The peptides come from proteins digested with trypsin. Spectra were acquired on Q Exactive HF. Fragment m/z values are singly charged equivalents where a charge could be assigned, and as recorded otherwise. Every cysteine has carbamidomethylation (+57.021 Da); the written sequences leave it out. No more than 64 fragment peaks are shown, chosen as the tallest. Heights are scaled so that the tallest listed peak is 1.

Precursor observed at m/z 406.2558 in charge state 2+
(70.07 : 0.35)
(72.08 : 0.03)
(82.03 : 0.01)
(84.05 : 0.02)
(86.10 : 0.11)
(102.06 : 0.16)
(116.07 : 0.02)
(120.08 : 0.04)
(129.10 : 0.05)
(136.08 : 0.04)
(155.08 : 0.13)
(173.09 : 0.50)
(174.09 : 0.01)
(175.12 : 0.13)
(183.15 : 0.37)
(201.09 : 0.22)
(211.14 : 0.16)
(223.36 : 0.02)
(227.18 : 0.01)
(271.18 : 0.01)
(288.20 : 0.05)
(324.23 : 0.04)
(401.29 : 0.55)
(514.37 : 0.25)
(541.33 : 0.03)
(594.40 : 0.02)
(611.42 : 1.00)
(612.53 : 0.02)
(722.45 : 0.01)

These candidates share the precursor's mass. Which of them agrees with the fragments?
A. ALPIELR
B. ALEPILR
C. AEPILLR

The answer is C. In terms of matched b and y ions, the counts are 2 for A, 3 for B and 6 for C.

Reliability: 99%
Identified fragments: 175.12 = y1, 288.20 = y2, 401.29 = y3, 514.37 = y4, 611.42 = y5, 201.09 = b2, 271.18 = y2-NH3, 594.40 = y5-NH3, 722.45 = y6-H2O, 173.09 = a2, 183.15 = int(PI-CO), 211.14 = int(PI), 227.18 = int(IL), 324.23 = int(PIL), 70.07 = imm P, 84.05 = imm E-H2O, 86.10 = imm L/I, 102.06 = imm E